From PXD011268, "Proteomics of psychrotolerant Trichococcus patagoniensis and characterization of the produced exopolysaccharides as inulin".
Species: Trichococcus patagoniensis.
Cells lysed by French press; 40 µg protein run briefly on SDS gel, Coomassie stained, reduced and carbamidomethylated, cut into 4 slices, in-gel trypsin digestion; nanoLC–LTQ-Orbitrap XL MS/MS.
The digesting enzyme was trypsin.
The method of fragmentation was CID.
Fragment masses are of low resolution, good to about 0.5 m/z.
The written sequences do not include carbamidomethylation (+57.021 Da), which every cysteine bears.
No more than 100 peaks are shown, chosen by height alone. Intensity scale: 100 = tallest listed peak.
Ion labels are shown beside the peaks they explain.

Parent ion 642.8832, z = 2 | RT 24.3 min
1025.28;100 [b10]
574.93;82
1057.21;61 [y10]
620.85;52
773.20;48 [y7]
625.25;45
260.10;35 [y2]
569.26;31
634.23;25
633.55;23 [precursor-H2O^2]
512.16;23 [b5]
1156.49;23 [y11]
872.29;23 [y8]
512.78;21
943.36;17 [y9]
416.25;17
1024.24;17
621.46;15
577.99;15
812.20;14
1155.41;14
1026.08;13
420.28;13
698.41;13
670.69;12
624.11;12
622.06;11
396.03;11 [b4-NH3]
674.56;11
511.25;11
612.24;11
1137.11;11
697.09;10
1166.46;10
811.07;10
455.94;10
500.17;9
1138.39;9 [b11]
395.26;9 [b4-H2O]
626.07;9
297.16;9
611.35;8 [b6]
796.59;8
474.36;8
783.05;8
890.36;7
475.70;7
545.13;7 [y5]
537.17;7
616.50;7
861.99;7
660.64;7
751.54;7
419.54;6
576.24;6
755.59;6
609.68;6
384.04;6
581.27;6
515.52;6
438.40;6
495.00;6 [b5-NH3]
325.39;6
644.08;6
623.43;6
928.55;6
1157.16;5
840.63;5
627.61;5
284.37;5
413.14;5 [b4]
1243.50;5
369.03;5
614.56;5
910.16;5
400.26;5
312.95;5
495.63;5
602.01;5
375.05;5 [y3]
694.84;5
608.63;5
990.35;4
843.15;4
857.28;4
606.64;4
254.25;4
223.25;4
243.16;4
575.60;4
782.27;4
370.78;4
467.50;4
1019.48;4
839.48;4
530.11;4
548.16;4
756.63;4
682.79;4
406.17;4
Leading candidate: KVNAVVEAVDIK
Conf.: 99%
Mods: none; Explained intensity: 34%; Bond coverage: 10 of 11; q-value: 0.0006; Source protein: PTS system IIB component (Gat family) (C8U37_110107, A0A2T5IK50); Position in protein: 30-41; Organism: Trichococcus patagoniensis; Measured neutral mass: 1283.752 Da; Stretches of unproven order: A8-V9